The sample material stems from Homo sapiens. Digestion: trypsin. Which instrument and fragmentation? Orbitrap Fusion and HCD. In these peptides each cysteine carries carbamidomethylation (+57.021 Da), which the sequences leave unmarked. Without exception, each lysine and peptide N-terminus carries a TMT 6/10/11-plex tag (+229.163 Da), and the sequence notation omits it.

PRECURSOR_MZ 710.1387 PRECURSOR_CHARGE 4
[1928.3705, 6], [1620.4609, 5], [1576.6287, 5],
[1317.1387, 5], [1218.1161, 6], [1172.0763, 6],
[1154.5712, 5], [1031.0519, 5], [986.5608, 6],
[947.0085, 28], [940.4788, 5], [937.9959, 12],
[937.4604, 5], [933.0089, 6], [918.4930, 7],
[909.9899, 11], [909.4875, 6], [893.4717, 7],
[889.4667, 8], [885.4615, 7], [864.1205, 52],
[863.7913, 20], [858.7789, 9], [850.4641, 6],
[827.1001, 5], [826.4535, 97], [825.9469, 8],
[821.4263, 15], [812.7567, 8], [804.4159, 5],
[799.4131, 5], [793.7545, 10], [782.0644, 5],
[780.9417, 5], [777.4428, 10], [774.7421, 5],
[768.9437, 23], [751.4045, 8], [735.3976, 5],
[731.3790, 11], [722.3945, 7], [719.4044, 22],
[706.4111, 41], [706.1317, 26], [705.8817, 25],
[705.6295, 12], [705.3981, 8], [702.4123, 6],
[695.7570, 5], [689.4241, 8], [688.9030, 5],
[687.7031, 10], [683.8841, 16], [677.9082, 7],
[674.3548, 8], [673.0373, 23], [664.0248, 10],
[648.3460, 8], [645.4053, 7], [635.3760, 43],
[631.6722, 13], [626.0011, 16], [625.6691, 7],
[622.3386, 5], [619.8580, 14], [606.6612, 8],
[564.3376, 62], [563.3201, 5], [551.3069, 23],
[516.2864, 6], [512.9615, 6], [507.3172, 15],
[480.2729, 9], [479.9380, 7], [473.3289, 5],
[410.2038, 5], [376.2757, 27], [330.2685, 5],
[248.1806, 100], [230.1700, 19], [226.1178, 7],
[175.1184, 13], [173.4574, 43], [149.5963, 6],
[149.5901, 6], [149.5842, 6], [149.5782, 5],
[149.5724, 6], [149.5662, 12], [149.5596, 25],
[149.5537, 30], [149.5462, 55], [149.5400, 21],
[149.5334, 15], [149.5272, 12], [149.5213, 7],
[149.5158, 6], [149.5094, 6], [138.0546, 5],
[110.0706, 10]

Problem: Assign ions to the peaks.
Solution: 376.2757 -> y1; 507.3172 -> y2; 564.3376 -> y3; 635.3760 -> y4; 706.4111 -> y5; 777.4428 -> y6; 563.3201 -> b6^2; 619.8580 -> b7^2; 683.8841 -> b8^2; 719.4044 -> b9^2; 479.9380 -> b9^3; 768.9437 -> b10^2; 512.9615 -> b10^3; 826.4535 -> b11^2; 551.3069 -> b11^3; 918.4930 -> b13^2; 947.0085 -> b14^2; 631.6722 -> b14^3; 664.0248 -> b15^3; 1031.0519 -> b16^2; 687.7031 -> b16^3; 821.4263 -> b21^3; 909.4875 -> b13-H2O^2; 909.9899 -> b13-NH3^2; 937.9959 -> b14-H2O^2; 705.6295 -> p-H2O^4; 705.8817 -> p-NH3^4; 226.1178 -> internal-GPA; 410.2038 -> internal-PSGPA; 110.0706 -> H immonium; 230.1700 -> intact tag; 480.2729 -> b9^3 isotope; 706.1317 -> p-NH3^4 isotope

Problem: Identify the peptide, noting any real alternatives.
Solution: GSKPCHIQAVDPSGPAAAAGMK (confidence 99%)

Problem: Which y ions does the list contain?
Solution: y1, y2, y3, y4, y5 and y6.

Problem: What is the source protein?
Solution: DEP domain-containing mTOR-interacting protein (DEPTOR, Q8TB45), residues 346 to 367.

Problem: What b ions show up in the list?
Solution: b6, b7, b8, b9, b10, b11, b13, b14, b15, b16 and b21.